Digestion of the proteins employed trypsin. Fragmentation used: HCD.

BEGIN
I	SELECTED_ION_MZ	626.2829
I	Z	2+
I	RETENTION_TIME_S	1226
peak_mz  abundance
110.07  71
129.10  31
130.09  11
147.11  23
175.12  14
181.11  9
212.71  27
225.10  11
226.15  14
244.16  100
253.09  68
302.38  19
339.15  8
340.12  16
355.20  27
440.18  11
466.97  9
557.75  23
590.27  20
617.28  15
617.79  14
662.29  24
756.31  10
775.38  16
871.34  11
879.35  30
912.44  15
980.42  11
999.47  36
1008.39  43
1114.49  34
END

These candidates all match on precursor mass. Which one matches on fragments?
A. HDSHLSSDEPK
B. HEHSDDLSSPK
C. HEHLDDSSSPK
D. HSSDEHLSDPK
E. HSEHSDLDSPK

Option A: HDSHLSSDEPK. Ion types: b and y; matched: 15 for A, 5 for B, 5 for C, 6 for D and 6 for E.

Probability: 0.99
Assignments: y1 at 147.11; y2 at 244.16; y6 at 662.29; y7 at 775.38; y8 at 912.44; y9 at 999.47; y10 at 1114.49; y10++ at 557.75; b2 at 253.09; b3 at 340.12; b5 at 590.27; b6++ at 339.15; b8 at 879.35; b8++ at 440.18; b9 at 1008.39; y1-H2O at 129.10; y1-NH3 at 130.09; y2-H2O at 226.15; y3-H2O at 355.20; a2 at 225.10; a9 at 980.42; parent-H2O++ at 617.28; immonium H at 110.07; parent-H2O++ iso1 at 617.79